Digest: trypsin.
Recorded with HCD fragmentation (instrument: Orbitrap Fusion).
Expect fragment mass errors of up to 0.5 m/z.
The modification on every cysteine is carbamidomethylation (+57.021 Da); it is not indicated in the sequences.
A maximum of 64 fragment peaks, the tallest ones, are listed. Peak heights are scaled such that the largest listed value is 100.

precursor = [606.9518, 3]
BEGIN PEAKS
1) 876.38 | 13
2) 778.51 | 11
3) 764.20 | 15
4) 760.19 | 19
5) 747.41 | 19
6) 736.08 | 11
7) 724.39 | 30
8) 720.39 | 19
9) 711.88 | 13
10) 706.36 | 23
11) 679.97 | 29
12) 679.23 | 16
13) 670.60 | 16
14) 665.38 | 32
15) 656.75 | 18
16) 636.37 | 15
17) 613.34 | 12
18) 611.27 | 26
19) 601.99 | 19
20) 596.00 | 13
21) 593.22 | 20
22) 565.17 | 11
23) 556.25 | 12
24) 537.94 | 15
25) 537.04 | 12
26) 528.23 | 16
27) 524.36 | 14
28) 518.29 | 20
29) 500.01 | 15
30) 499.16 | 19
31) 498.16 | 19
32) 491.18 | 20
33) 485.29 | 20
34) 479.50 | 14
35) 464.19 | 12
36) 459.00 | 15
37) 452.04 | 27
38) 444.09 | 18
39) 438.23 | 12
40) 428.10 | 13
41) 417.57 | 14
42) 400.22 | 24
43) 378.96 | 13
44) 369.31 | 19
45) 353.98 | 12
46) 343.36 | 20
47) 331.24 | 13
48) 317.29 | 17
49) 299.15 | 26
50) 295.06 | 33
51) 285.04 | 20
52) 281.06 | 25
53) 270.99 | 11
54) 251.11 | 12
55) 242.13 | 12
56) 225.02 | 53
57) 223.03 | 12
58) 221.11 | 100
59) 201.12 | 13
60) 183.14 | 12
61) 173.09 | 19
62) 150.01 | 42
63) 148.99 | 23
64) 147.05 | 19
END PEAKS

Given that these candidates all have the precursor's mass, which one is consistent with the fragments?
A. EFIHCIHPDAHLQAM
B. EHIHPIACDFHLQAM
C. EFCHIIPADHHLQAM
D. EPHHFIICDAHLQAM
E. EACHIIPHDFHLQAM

It's E: EACHIIPHDFHLQAM. b and y ions matched: 7 for A, 8 for B, 6 for C, 8 for D and 11 for E.

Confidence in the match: near certain, 99%
Fragment annotation:
mz,ion
150.01,y1
221.11,y2
201.12,b2
498.16,b4
611.27,b5
724.39,b6
679.23,b11(2+)
736.08,b12(2+)
593.22,b5-H2O
706.36,b6-H2O
173.09,a2